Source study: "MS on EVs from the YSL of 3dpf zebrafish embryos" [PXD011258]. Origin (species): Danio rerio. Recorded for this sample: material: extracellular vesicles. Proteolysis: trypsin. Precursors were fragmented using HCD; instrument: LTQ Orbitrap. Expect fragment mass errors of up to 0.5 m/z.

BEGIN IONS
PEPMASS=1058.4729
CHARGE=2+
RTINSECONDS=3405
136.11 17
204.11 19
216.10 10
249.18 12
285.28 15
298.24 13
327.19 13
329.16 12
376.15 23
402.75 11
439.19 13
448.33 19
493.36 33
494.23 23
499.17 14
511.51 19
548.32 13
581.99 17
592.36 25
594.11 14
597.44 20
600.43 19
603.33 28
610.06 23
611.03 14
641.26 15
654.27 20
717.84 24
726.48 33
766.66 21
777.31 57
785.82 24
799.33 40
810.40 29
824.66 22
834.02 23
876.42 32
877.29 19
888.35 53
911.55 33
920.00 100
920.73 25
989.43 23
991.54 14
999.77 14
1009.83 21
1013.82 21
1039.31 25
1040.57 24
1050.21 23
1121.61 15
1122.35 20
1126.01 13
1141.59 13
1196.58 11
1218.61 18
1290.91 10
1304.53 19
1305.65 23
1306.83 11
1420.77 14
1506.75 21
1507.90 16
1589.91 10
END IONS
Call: TNC(cam)YASNSQTLVANVC(cam)EGK, confident
PTMs: carbamidomethylation on C3 and carbamidomethylation on C16 | Formula: C85H138N26O33S2 | Calculated mass: 2114.9361 Da | Mass error: -2.3 ppm | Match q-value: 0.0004 | Protein: L-rhamnose-binding lectin CSL3 (si:dkeyp-46h3.6, A3KQ75) | Protein positions: 180-198 | Organism: Danio rerio | Precursor neutral mass: 2114.931 Da | Order not fixed by the main ion series: T1-N2, Y4-A5, S6-N7, Q9-T10, A13-N14, C16-E17, G18-K19
Identified fragments: 777.31 -> y7; 493.36 -> y4; 876.42 -> y8; 592.36 -> y5; 610.06 -> y11^2+ or b5; 1305.65 -> y12; 376.15 -> b3; 989.43 -> y9; 1506.75 -> y14; 877.29 -> y8 13C; 204.11 -> y2; 1218.61 -> y11; 136.11 -> imm Y; 1507.90 -> y14 13C; 1306.83 -> y12 13C; 216.10 -> b2